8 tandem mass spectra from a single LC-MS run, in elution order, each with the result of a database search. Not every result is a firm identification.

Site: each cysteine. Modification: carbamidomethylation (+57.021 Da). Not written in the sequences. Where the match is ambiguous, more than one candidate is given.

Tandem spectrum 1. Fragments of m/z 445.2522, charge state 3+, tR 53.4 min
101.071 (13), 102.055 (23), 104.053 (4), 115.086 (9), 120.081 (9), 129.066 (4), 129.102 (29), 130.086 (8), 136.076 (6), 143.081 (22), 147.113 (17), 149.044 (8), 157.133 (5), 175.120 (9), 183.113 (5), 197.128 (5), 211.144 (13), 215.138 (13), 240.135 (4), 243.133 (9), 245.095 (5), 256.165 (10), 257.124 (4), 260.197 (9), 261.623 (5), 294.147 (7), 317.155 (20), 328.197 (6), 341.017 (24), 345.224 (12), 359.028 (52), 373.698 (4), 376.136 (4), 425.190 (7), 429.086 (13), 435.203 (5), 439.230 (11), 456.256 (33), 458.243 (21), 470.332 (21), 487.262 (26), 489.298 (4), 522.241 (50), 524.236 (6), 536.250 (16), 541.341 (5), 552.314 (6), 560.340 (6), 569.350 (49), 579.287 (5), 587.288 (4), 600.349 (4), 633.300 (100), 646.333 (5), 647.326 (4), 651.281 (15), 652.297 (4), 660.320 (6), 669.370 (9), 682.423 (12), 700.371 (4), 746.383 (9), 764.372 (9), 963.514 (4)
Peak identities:
101.071: Q immonium
102.055: E immonium
129.102: y1-H2O
130.086: y1-NH3
136.076: Y immonium
147.113: y1
215.138: a2
243.133: b2
260.197: y2
470.332: y4
963.514: y8
Assignment: IEKDYSQPLLK (high, 90%)
Precursor mass error: +4.4 ppm
Backbone bonds with an ion: 5 of 10
Residues the ladder does not order: I1-E2, D4-Q7, P8-L9
Likely co-fragmented peptide: KAGAQLLEPMM[+15.9949]K/3 at m/z 444.90, with y2 294.147, b4 328.197, y3 425.190, b5 456.256, y4 522.241, y5 651.281, b7 682.423, y6 764.372

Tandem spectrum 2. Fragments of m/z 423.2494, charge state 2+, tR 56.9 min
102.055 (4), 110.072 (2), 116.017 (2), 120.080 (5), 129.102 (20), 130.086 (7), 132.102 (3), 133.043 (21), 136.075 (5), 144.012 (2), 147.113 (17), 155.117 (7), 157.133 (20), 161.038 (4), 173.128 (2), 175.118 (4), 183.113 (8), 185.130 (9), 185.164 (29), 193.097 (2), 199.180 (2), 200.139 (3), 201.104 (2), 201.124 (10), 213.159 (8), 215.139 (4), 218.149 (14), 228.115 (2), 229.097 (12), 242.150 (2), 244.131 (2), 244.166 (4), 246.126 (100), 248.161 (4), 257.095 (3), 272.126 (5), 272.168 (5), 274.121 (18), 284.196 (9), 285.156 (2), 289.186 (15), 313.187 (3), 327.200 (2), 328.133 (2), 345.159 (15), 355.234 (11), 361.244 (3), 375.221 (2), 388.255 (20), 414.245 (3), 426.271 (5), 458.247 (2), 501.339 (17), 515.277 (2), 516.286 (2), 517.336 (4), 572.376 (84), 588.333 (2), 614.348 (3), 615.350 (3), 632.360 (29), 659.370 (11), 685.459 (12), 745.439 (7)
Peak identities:
129.102: y1-H2O
130.086: y1-NH3
133.043: a1
147.113: y1
157.133: LA-CO internal
185.130: LA internal
185.164: IV-CO internal
200.139: y2-H2O
201.124: y2-NH3
213.159: IV internal
218.149: y2
242.150: VAA internal
246.126: a2
274.121: b2
284.196: AIV internal
289.186: y3
345.159: b3
355.234: AIVA internal
388.255: y4
414.245: parent-H2O(2+)
458.247: b4
501.339: y5
572.376: y6
685.459: y7
Assignment: CLAIVAAK (very high, 99%)
Precursor mass error: +0.2 ppm
Backbone bonds with an ion: 7 of 7
Residues the ladder does not order: none

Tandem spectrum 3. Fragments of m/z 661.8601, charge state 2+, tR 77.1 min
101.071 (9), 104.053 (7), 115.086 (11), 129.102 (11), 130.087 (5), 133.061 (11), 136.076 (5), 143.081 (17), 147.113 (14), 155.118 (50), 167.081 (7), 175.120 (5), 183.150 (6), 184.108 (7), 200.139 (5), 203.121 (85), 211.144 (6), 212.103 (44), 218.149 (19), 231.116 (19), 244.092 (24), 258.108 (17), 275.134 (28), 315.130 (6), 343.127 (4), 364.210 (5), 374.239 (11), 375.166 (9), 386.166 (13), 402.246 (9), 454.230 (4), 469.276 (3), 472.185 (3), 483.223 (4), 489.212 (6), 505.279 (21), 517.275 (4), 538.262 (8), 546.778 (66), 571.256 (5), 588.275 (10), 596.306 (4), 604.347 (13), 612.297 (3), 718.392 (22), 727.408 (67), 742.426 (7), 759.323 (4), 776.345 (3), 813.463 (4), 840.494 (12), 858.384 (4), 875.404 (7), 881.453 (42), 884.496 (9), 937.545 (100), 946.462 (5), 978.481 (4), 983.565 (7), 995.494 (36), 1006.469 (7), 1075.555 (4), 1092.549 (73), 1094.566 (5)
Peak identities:
101.071: Q immonium
115.086: a2
143.081: b2
175.120: y1
244.092: DAG internal
258.108: b3
315.130: ADQ internal
364.210: y7(2+)
386.166: b4
402.246: y4
454.230: DQPL internal
469.276: y9(2+)
483.223: b5
517.275: y5
596.306: b6
727.408: y7
840.494: y8
937.545: y9
Assignment: AADQPLPLDAGVR (very high, 99%)
Precursor mass error: +5.0 ppm
Backbone bonds with an ion: 8 of 12
Residues the ladder does not order: P7-L8, A10-V12
Likely co-fragmented peptide: VMPNYNVMGVAK/2 at m/z 661.83, with y1 147.113, y2 218.149, b2 231.116, y4 374.239, y5 505.279, y6 604.347, y7 718.392, y8 881.453, y9 995.494, y10 1092.549

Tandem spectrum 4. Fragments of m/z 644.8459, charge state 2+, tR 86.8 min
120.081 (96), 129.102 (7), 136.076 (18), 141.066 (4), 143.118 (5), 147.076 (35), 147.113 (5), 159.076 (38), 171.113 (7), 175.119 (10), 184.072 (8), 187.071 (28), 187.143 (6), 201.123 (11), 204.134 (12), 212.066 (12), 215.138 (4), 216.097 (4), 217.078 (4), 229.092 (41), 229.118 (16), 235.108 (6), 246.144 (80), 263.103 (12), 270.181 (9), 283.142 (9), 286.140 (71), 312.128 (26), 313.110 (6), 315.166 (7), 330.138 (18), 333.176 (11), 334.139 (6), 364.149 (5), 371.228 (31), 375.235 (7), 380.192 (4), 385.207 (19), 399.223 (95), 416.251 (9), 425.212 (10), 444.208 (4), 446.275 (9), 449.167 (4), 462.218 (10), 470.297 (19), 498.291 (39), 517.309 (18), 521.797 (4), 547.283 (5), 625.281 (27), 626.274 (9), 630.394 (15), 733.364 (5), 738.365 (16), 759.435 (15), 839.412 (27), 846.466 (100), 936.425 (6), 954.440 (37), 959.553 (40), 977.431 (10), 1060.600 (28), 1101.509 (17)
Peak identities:
175.119: y1
212.066: b2-NH3
229.092: b2
312.128: b3-H2O
330.138: b3
375.235: y3
385.207: ELAA internal
425.212: b4-H2O
446.275: y4
517.309: y5
521.797: y10-H2O(2+)
630.394: y6
759.435: y7
846.466: y8
959.553: y9
1060.600: y10
Assignment: NNTISELAASIR (very high, 99%)
Precursor mass error: -0.8 ppm
Backbone bonds with an ion: 9 of 11
Protein's organism: Rhizobium johnstonii
Residues the ladder does not order: S10-I11
Likely co-fragmented peptide: DAFDTLYEEGK/2 at m/z 644.29, with y1 147.113, b2 187.071, y2 204.134, y3 333.176, b3 334.139, b4 449.167, y4 462.218, y5 625.281, y6 738.365, y7 839.412, y8 954.440, y9 1101.509

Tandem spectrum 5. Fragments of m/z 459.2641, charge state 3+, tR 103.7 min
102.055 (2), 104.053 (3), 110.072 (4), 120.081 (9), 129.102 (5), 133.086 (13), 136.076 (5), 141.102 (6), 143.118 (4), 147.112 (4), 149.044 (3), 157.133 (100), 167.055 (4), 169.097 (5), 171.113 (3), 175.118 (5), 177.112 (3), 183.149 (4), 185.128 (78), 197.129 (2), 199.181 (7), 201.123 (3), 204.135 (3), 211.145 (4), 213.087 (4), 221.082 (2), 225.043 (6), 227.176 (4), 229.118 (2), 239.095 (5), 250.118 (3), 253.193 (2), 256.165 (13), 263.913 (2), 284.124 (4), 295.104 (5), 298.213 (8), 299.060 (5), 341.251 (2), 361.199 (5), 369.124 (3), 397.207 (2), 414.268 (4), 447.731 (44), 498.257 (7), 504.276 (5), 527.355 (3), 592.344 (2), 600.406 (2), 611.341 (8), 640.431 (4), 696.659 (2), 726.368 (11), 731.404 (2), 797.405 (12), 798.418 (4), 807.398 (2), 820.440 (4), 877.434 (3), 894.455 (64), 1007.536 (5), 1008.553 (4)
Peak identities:
110.072: H immonium
141.102: PA-CO internal
157.133: a2
169.097: PA internal
175.118: y1
183.149: LP-CO internal
185.128: b2
199.181: LL-CO internal
201.123: DL-CO internal
211.145: LP internal
227.176: LL internal
229.118: DL internal
256.165: b3
284.124: PAD internal
298.213: LAL internal
361.199: y2
397.207: LPAD internal
447.731: y7(2+)
498.257: y3
504.276: y8(2+)
611.341: y4
726.368: y5
797.405: y6
877.434: y7-NH3
894.455: y7
1007.536: y8
Assignment: ALALLPADLHWR (very high, 99%)
Precursor mass error: -4.9 ppm
Backbone bonds with an ion: 10 of 11
Residues the ladder does not order: A1-L2

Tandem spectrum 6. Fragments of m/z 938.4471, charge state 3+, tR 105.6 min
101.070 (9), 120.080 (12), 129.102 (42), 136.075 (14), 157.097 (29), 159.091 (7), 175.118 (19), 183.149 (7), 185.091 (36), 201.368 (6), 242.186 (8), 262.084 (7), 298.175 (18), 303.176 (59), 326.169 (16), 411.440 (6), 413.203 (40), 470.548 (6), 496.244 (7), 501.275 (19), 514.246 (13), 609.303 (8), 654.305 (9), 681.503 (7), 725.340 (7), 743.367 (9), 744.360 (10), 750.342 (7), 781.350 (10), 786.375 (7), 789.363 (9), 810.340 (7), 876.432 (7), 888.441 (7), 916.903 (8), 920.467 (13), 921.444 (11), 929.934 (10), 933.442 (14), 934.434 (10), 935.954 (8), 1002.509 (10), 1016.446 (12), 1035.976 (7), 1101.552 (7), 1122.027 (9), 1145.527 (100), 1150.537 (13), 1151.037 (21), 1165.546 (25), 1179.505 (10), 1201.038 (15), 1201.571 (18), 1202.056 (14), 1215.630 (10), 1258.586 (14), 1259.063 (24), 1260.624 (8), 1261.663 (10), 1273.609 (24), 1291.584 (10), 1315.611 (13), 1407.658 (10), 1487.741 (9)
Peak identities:
101.070: Q immonium
120.080: F immonium
136.075: Y immonium
157.097: a2
175.118: y1
185.091: b2
242.186: LK internal
298.175: b3
303.176: y2
326.169: PLD internal
413.203: b4
496.244: b5-H2O
514.246: b5
654.305: b7-H2O
725.340: b8-H2O
743.367: b8
933.442: y8
1016.446: b11
1035.976: y18(2+)
1122.027: y20(2+)
1145.527: y10
1150.537: y21(2+)
1151.037: y21(2+) 13C
1179.505: b12
1258.586: y23(2+)
1273.609: y11
1487.741: y13
Assignment: SPLDTGTASGEYFTLKPDAEMAIDQR (very high, 99%)
Precursor mass error: -1.1 ppm
Backbone bonds with an ion: 14 of 25
Residues the ladder does not order: S1-P2, T7-A8, S9-E11, T14-L15, P17-D18, A19-D24

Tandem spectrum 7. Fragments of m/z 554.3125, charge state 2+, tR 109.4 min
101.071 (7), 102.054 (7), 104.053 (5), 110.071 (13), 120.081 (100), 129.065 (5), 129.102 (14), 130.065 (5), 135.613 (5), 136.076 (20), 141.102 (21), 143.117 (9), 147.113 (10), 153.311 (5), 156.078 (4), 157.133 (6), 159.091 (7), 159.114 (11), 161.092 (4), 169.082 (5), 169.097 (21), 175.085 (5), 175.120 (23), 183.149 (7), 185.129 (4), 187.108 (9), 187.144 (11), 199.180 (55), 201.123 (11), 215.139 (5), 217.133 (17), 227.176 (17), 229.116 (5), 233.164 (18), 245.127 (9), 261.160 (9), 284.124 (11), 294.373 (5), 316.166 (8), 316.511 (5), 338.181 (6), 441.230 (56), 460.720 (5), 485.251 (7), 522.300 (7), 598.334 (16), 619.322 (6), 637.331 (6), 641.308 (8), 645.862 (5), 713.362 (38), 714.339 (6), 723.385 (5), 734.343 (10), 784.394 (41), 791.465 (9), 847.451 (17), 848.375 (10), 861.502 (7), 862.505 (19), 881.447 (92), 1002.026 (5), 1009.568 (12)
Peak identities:
120.081: F immonium
136.076: Y immonium
141.102: PA-CO internal
169.097: PA internal
175.120: y1
199.180: a2
201.123: DL-CO internal
227.176: b2
229.116: DL internal
233.164: LF-CO internal
261.160: LF internal
284.124: PAD internal
338.181: y2
441.230: y7(2+)
485.251: y3
598.334: y4
713.362: y5
784.394: y6
881.447: y7
Assignment: LLPADLFYR (very high, 99%)
Precursor mass error: -1.8 ppm
Backbone bonds with an ion: 7 of 8
Residues the ladder does not order: none

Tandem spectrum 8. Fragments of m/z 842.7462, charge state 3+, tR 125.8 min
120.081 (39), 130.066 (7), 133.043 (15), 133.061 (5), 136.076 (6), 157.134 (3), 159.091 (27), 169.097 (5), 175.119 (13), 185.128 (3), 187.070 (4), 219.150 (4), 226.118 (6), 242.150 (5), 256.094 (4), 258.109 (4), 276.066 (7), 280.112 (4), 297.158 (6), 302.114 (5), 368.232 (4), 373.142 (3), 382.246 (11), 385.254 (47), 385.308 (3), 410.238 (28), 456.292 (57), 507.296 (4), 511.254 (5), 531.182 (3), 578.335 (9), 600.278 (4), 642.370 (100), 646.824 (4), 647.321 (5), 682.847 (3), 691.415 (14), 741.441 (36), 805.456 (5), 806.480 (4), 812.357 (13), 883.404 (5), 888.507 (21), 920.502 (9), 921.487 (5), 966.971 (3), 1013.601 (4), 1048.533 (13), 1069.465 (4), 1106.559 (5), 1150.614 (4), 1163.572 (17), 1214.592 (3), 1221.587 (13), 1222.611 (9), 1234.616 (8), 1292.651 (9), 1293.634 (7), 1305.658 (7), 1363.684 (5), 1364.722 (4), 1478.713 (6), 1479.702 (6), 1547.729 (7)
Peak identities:
120.081: F immonium
133.043: C(cam) immonium
157.134: a2
159.091: W immonium
169.097: PA internal
175.119: y1
185.128: b2
187.070: DA internal
226.118: AGP internal
242.150: b3
258.109: DAA internal
276.066: DC internal
297.158: AGPA internal
302.114: DW internal
368.232: y3-NH3
382.246: a5
385.254: y3
410.238: b5
456.292: y4
507.296: b6
511.254: PALND internal
531.182: NDWD internal
578.335: b7
642.370: y5
691.415: b8
741.441: y6
805.456: b9
888.507: y7
920.502: b10
1048.533: y8
1106.559: b11
1163.572: y9
1221.587: b12
1234.616: y10
1292.651: b13
1305.658: y11
1363.684: b14
1478.713: b15
Assignment: LAGPAPALNDWDAADCFVWAPLR (low, 50%); LAGPAPAINDWDAADCFVWAPLR (low, 50%)

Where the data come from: The digesting enzyme was trypsin. How were the spectra acquired? On Orbitrap Exploris 480, using HCD.